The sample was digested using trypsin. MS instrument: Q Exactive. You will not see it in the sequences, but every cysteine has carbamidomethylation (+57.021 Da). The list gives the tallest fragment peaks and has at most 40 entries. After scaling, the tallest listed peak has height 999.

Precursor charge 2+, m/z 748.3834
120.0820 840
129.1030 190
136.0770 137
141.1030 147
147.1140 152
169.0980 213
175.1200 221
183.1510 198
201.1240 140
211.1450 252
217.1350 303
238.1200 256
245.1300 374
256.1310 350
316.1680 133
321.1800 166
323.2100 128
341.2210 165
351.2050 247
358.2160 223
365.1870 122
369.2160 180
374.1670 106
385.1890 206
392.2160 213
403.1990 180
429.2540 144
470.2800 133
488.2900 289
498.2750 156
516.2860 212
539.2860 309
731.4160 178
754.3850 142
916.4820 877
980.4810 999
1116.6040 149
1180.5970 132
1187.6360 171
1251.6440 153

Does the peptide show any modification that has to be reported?
Yes, the peptide has oxidation on M11.

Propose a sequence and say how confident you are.
#1 FPASLPEFLEM[Oxidation]AK | very strong

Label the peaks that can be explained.
147.1140 y1+; 365.1870 y3+; 754.3850 y6+; 980.4810 y8+; 1180.5970 y10+; 1251.6440 y11+; 245.1300 b2+; 316.1680 b3+; 403.1990 b4+; 516.2860 b5+; 129.1030 y1-H2O+; 201.1240 y2-NH3+; 916.4820 y8-CH4SO+; 1116.6040 y10-CH4SO+; 1187.6360 y11-CH4SO+; 385.1890 b4-H2O+; 498.2750 b5-H2O+; 217.1350 a2+; 488.2900 a5+; 141.1030 internal PA-CO; 169.0980 internal PA; 183.1510 internal LP-CO; 211.1450 internal LP; 238.1200 internal PAS-H2O; 256.1310 internal PAS; 369.2160 internal PASL; 120.0820 imm F